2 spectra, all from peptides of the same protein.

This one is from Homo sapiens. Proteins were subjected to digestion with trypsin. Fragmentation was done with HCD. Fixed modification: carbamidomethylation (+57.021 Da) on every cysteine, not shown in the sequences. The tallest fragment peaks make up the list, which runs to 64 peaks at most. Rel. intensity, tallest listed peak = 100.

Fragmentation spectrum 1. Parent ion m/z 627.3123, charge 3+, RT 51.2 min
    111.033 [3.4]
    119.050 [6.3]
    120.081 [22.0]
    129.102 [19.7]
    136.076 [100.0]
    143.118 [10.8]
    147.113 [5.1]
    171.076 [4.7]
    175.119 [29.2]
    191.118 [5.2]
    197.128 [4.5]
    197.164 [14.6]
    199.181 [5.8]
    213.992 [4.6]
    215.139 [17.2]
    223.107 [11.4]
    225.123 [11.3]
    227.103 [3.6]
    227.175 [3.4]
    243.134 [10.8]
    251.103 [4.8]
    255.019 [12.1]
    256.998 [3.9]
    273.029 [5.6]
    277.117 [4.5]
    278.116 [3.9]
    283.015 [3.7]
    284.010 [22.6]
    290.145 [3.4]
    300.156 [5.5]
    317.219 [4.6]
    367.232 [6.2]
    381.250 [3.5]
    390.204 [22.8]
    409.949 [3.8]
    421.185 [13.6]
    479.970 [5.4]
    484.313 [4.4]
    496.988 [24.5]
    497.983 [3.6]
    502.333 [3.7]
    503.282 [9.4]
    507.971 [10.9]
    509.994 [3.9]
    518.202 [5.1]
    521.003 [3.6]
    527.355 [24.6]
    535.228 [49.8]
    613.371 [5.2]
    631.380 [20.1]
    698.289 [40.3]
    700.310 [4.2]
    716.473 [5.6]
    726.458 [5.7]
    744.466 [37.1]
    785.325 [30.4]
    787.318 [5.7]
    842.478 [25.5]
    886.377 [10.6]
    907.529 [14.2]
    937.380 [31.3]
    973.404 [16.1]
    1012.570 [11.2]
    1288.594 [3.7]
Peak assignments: 175.12 [y1 +R], 290.15 [y2 +D], 421.19 [y3 +M], 535.23 [y4 +N], 698.29 [y5 +Y], 785.33 [y6 +S], 886.38 [y7 +T], 973.40 [y8 +S], 484.31 [b4], 631.38 [b5 +F], 744.47 [b6 +L], 907.53 [b7 +Y], 518.20 [y4-NH3], 613.37 [b5-H2O], 726.46 [b6-H2O], 716.47 [a6], 199.18 [int IL-CO], 215.14 [int LE-CO], 223.11 [int YS-CO], 225.12 [int LE-H2O], 227.18 [int IL], 243.13 [int LE], 251.10 [int YS], 277.12 [int EF], 278.12 [int YN], 390.20 [int LEF], 503.28 [int ILEF], 120.08 [immonium F], 136.08 [immonium Y]
Assignment: KILEFLYSTSYNMDR 99%

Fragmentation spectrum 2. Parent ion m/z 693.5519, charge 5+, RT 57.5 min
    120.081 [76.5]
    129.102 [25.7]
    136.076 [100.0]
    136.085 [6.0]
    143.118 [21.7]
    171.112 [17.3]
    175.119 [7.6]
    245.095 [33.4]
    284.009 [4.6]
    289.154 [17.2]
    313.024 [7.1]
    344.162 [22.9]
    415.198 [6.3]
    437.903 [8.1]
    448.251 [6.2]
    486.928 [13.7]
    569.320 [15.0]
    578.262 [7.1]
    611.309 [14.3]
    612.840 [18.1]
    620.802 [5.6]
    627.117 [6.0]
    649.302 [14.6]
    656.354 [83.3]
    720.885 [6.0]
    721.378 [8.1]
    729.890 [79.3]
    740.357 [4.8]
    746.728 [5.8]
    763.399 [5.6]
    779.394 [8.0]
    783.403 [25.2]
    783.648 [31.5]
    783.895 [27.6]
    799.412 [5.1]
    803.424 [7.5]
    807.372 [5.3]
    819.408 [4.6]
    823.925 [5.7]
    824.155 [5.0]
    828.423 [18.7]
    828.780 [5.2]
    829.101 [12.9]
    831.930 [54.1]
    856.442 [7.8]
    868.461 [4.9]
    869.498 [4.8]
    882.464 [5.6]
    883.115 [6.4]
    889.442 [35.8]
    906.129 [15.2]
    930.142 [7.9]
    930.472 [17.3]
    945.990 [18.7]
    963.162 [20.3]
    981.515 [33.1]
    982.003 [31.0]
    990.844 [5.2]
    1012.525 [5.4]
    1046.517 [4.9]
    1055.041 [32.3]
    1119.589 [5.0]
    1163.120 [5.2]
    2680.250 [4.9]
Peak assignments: 175.12 [y1 +R], 448.25 [y4 +SVS], 611.31 [y5 +Y], 740.36 [y6 +E], 868.46 [y7 +K], 569.32 [y9^2+ +IR], 612.84 [y10^2+ +S], 656.35 [y11^2+ +S], 437.90 [y11^3+], 729.89 [y12^2+ +F], 486.93 [y12^3+], 803.42 [y13^2+ +F], 831.93 [y14^2+ +G], 889.44 [y15^2+ +D], 945.99 [y16^2+ +L], 981.52 [y17^2+ +A], 1055.04 [y18^2+ +F], 906.13 [y24^3+], 171.11 [b2 +VA], 578.26 [b5 +YPM[Oxidation]], 819.41 [b8 +VAA], 720.89 [y12-H2O^2+], 721.38 [y12-NH3^2+], 1046.52 [y18-NH3^2+], 143.12 [a2], 245.10 [int PM[Oxidation]], 344.16 [int PM[Oxidation]V], 415.20 [int PM[Oxidation]VA], 649.30 [int PM[Oxidation]VAAY], 120.08 [immonium F], 136.08 [immonium Y]
Assignment: VAYPM[Oxidation]VAAYSASKFALDGFFSSIRKEYSVSR 99%

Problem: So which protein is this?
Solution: 11-beta-hydroxysteroid dehydrogenase 1 (HSD11B1, P28845).

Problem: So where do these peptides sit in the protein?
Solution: VAYPMVAAYSASKFALDGFFSSIRKEYSVSR (175-205), KILEFLYSTSYNMDR (274-288).

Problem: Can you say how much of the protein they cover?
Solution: Covered residues: 46/292 (16%).